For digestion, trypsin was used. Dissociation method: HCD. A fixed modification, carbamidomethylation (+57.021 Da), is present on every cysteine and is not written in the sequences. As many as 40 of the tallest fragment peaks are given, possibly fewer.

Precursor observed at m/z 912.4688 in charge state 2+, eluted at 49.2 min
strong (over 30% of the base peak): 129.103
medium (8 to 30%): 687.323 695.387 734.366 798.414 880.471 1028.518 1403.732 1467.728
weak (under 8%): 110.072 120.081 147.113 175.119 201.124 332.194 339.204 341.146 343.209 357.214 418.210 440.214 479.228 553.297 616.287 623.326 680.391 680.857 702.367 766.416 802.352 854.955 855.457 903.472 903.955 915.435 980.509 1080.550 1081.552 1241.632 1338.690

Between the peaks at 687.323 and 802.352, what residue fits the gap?
Gap of 115.029 observed, consistent with residue mass 115.027 for aspartate (D).

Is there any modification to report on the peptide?
Yes. The peptide carries the following: oxidation on M13.

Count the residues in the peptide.
Length: 16 residues.

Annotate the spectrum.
{"imm. H": 110.072, "y1-H2O": 129.103, "y1": 147.113, "a2": 201.124, "y3": 332.194, "b3-H2O": 339.204, "int(PEN)": 341.146, "b3": 357.214, "int(PENV)": 440.214, "y4": 479.228, "int(PENVL)": 553.297, "y5": 616.287, "y6-CH4SO": 623.326, "y6": 687.323, "y13-CH4SO(2+)": 702.367, "y13(2+)": 734.366, "y14-CH4SO(2+)": 766.416, "y14(2+)": 798.414, "y7": 802.352, "y15(2+)": 854.955, "y15(2+)+i": 855.457, "precursor-CH4SO(2+)": 880.471, "precursor-H2O(2+)": 903.472, "precursor-NH3(2+)": 903.955, "y8": 915.435, "y9": 1028.518, "y11": 1241.632, "y13-CH4SO": 1403.732, "y13": 1467.728}

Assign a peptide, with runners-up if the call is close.
DLKPENVLLDAHM(ox)NAK
ID confidence: firm, 99%